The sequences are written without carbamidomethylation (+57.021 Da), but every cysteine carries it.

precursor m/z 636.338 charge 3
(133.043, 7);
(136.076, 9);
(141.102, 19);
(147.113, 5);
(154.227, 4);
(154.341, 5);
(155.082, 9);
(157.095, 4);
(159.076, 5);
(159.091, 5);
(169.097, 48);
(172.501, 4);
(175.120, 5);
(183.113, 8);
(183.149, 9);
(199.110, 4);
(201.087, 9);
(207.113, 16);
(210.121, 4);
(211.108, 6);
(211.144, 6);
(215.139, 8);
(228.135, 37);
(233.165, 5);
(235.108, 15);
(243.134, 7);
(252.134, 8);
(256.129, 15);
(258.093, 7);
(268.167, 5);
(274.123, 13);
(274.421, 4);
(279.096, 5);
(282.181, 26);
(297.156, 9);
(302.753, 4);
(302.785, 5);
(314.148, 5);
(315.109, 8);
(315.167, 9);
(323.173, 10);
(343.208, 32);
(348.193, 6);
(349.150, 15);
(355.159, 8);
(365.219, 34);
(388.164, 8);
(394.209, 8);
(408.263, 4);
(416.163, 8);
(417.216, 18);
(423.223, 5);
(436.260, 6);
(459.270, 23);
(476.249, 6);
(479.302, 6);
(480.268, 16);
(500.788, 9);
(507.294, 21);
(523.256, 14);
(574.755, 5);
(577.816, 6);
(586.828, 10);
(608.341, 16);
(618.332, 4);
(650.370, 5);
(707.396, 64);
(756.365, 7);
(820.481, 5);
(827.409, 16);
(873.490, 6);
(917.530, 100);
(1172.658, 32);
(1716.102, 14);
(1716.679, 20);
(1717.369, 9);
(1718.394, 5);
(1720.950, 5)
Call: LNSFICPGTPIGGLHPAR [confident, 99%]
Formula: C85H135N25O23S
Cleavages seen: 10 of 17
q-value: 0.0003
Observed mass: 1905.992 Da
Identified fragments: 917.530 (y9) | 707.396 (y7) | 228.135 (b2) | 1172.658 (y12) | 343.208 (y3) | 459.270 (y9 2+) | 480.268 (y4) | 256.129 (internal PGT) | 349.150 (internal NSF) | 586.828 (y12 2+) | 315.167 (b3) | 297.156 (b3-H2O) | 500.788 (y10-H2O 2+) | 416.163 (internal CPGT) | 133.043 (imm(C(cam))) | 348.193 (internal SFI) | 211.108 (b2-NH3) | 820.481 (y8) | 650.370 (y6) | 175.120 (y1) | 268.167 (internal PIG) | 210.121 (b2-H2O)

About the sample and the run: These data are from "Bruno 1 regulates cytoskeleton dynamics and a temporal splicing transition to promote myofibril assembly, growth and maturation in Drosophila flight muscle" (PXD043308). Organism(s): Drosophila melanogaster. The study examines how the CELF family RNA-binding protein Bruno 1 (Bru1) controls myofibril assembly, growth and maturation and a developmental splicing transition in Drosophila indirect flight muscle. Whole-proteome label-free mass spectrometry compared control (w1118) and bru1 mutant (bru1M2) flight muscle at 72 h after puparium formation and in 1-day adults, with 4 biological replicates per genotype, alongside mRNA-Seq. The protease used was trypsin. How were the spectra acquired? On Q Exactive HF, using HCD.